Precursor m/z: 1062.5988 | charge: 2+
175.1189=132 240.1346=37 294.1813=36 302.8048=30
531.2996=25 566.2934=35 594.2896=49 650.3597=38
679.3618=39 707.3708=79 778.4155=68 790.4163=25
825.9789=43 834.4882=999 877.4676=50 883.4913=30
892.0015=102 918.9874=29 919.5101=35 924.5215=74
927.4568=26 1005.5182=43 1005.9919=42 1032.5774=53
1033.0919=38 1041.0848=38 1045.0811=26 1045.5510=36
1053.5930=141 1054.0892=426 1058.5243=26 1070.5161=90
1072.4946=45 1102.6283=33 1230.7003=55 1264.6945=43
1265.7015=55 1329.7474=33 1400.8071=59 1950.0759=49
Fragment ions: {"y1": 175.1189, "y5": 650.3597, "y14 2+": 834.4882, "y15 2+": 892.0015, "b5": 594.2896, "b6": 707.3708, "b7": 778.4155, "b8": 877.4676, "b17": 1950.0759, "y9-NH3": 1102.6283, "y10-NH3": 1230.7003, "y11-NH3": 1329.7474, "y12-NH3": 1400.8071, "y14-NH3 2+": 825.9789, "y15-NH3 2+": 883.4913, "a5": 566.2934, "parent-H2O 2+": 1053.5930, "parent-NH3 2+": 1054.0892}
Sequences that fit: {"LVEDHLAVQSLIRAYQIR": "99%"}
Theoretical neutral mass: 2123.1851 Da
Matched intensity: 73%
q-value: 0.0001
Observed mass: 2123.183 Da
Order not fixed by the main ion series: L1-E3, Q9-R13, A14-I17

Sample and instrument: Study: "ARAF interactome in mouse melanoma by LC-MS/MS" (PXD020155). The sample is from Mus musculus. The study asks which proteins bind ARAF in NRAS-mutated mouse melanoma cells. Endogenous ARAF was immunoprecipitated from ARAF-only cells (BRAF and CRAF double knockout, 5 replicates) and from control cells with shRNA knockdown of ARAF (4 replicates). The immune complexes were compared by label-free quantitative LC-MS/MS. Experimental condition: strain: NRAS-mutated mouse melanoma cells; material: cultured melanoma cells; medium: HAM F-12 with 10% fetal bovine serum; extract: anti-ARAF immunoprecipitation, on-bead tryptic digest. Enzymatic digestion was performed using trypsin. Note that the data were acquired on Q Exactive HF-X with HCD fragmentation.